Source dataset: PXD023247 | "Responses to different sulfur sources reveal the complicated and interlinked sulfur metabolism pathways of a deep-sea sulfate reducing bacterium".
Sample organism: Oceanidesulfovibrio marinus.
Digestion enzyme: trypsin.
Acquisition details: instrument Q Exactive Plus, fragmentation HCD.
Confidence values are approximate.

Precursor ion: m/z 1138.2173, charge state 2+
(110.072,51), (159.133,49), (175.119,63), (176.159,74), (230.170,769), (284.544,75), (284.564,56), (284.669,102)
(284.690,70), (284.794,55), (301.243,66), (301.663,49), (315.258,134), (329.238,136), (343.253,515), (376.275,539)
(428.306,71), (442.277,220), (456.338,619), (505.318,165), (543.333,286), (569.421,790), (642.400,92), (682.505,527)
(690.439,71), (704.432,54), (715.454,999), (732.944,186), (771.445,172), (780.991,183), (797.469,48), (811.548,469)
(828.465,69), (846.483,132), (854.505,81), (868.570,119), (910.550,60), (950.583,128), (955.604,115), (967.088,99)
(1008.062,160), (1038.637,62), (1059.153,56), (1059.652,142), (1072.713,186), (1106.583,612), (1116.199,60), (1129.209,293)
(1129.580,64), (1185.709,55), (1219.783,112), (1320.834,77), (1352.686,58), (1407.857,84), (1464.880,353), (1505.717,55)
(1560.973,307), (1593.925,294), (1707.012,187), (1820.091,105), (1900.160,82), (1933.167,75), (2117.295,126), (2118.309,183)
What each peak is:
| m/z | ion |
|---|---|
| 376.275 | y1 |
| 505.318 | y2 |
| 715.454 | y4 |
| 1072.713 | y5 |
| 1219.783 | y6 |
| 1320.834 | y7 |
| 1407.857 | y8 |
| 704.432 | y8++ |
| 1464.880 | y9 |
| 732.944 | y9++ |
| 1593.925 | y10 |
| 797.469 | y10++ |
| 1707.012 | y11 |
| 1820.091 | y12 |
| 910.550 | y12++ |
| 1933.167 | y13 |
| 967.088 | y13++ |
| 343.253 | b1 |
| 456.338 | b2 |
| 569.421 | b3 |
| 682.505 | b4 |
| 811.548 | b5 |
| 868.570 | b6 |
| 955.604 | b7 |
| 1560.973 | b10 |
| 780.991 | b10++ |
| 1900.160 | b13 |
| 950.583 | b13++ |
| 1038.637 | b8-H2O |
| 1185.709 | b9-H2O |
| 315.258 | a1 |
| 1129.209 | precursor-H2O++ |
| 230.170 | cleaved tag |
Top hit: [TMT6plex]-LLLIEGSTFK[TMT6plex]PLEK[TMT6plex]
How sure: 0.99
Modified residues: a TMT 6/10/11-plex tag on the N-terminus, a TMT 6/10/11-plex tag on K10 and a TMT 6/10/11-plex tag on K14
Calculated mass: 2274.4171 Da
Mass error: +1.3 ppm
Matched intensity: 71%
Backbone bonds with an ion: 12 of 13
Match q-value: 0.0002
Order not fixed by the main ion series: P11-L12